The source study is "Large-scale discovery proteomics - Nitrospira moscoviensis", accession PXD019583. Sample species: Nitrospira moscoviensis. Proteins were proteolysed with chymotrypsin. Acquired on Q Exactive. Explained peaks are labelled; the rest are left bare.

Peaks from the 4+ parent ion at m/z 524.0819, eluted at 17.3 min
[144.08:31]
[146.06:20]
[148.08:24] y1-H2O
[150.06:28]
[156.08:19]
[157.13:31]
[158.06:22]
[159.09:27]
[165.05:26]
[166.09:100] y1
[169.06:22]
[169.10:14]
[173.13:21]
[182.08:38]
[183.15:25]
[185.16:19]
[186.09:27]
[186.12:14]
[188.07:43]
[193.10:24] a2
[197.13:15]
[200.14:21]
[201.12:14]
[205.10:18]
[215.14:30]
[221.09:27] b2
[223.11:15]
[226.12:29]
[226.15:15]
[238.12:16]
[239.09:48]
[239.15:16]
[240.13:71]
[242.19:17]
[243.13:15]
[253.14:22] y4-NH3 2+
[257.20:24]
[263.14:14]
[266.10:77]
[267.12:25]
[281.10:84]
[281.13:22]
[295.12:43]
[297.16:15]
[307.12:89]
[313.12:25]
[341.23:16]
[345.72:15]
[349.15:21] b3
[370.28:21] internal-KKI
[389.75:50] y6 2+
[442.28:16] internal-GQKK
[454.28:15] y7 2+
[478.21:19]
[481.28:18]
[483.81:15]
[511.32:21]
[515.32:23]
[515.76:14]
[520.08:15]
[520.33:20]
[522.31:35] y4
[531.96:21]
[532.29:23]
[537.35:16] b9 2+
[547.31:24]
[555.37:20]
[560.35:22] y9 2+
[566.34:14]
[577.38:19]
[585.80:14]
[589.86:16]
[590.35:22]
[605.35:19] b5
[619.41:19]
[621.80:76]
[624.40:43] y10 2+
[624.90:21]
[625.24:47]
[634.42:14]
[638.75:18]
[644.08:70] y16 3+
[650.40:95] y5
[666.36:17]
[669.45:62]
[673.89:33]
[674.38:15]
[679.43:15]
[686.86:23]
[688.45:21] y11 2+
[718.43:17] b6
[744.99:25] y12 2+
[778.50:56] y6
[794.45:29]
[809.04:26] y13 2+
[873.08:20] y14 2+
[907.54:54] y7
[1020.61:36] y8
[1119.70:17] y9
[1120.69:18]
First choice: YGQKKIKKVIEKKRTVF, 99%
Mods: none
Explained intensity: 31%
Bond coverage: 14 of 16
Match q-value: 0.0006
Source protein: Penicillin-binding protein activator LpoB (NITMOv2_3177, A0A0K2GF46)
Species: Nitrospira moscoviensis
Neutral mass: 2092.298 Da
Stretches of unproven order: R14-V16